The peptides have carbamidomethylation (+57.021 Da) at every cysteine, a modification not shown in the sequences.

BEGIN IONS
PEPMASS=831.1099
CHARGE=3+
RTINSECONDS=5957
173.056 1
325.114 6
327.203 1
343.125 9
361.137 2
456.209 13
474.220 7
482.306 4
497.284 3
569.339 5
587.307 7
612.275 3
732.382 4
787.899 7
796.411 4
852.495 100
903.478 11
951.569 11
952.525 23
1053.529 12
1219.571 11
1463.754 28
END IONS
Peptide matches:
1. [Carbamyl]-ETSLIVTIQGSGSSHVPSVSPPIR, 0.40
2. another sequence or form, 0.60
Observed mass: 2490.308 Da
Peak identities: 173.056 -> b1, 343.125 -> b3-H2O, 361.137 -> b3, 456.209 -> b4-H2O, 474.220 -> b4, 482.306 -> y4, 569.339 -> y5, 587.307 -> b5, 732.382 -> y15²⁺, 787.899 -> y16-NH3²⁺, 796.411 -> y16²⁺, 852.495 -> y8, 903.478 -> y18²⁺, 951.569 -> y9, 1463.754 -> y15

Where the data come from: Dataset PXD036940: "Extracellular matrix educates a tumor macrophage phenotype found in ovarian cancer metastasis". Material from Homo sapiens was analysed. Sample conditions: clinical group: ovarian cancer metastasis; extract: ECM enrichment, urea solubilization, trypsin digest. Digestion enzyme: trypsin. Acquired on Q Exactive.